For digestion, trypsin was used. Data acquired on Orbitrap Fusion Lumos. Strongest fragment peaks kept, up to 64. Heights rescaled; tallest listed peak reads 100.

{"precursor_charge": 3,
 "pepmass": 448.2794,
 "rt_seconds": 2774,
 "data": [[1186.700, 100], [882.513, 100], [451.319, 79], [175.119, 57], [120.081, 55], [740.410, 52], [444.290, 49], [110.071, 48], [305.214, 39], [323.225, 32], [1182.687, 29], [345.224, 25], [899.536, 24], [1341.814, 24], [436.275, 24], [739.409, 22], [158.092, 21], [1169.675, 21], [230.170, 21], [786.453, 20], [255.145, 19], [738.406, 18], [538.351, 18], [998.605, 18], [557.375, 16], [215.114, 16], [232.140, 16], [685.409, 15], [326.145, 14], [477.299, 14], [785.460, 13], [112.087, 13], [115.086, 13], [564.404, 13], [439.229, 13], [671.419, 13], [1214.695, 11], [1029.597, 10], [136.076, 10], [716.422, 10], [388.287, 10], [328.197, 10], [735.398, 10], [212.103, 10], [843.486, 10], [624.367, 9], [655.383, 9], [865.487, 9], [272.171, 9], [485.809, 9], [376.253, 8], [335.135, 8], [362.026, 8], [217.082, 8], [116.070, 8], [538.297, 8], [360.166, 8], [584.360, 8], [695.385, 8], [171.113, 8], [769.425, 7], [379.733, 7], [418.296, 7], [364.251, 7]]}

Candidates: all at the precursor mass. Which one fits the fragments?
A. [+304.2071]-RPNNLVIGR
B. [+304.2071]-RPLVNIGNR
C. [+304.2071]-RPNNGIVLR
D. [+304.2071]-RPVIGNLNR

Candidate A: [+304.2071]-RPNNLVIGR.

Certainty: confident
Peak annotations: [(112.087, "immonium R-NH3"), (158.092, "y1-NH3"), (175.119, "y1"), (215.114, "y2-NH3"), (232.140, "y2"), (305.214, "whole tag"), (326.145, "int. PNN"), (328.197, "y3-NH3"), (345.224, "y3"), (439.229, "int. PNNL"), (444.290, "y4"), (538.297, "int. PNNLV"), (557.375, "y5"), (655.383, "b3-NH3"), (671.419, "y6"), (769.425, "b4-NH3"), (785.460, "y7"), (786.453, "b4"), (865.487, "y8-NH3"), (882.513, "y8"), (899.536, "b5"), (998.605, "b6")]